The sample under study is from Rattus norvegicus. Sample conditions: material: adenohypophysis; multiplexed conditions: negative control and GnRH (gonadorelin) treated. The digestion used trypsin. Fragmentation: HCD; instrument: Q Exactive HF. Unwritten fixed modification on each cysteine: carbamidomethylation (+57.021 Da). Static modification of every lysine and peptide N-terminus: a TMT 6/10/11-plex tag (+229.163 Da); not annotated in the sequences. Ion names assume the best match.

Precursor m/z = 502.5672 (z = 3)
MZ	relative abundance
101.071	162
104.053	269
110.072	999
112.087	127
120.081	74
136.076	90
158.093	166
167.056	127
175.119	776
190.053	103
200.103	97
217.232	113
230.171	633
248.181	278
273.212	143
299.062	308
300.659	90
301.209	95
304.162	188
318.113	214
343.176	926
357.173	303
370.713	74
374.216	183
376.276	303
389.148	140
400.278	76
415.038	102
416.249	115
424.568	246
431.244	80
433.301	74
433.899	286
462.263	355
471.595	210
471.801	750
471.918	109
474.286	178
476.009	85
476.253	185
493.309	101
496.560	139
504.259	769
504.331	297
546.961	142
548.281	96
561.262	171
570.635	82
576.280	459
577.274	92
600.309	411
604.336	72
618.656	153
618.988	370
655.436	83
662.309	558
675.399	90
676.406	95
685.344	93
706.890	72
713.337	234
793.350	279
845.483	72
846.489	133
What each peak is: imm. Q at 101.071 | imm. M at 104.053 | imm. H at 110.072 | imm. R-NH3 at 112.087 | y1-NH3 at 158.093 | y1 at 175.119 | intact tag at 230.171 | y2 at 304.162 | b3(2+) at 357.173 | b1 at 416.249 | parent-H2O(3+) at 496.560 | a2 at 548.281 | y4 at 561.262 | b2 at 576.280 | y5 at 662.309 | a3 at 685.344 | b3 at 713.337 | y6 at 793.350
Sequences that fit:
1) WCHMTQEER	0.99
PTMs: only the fixed ones
Mass error: +2.9 ppm
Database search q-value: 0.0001
Protein match: SBF1/SBF2 domain-containing protein (6430548M08Rikl, A6IZL7)
Protein positions: 336-344
Taxon: Rattus norvegicus
Neutral mass: 1504.680 Da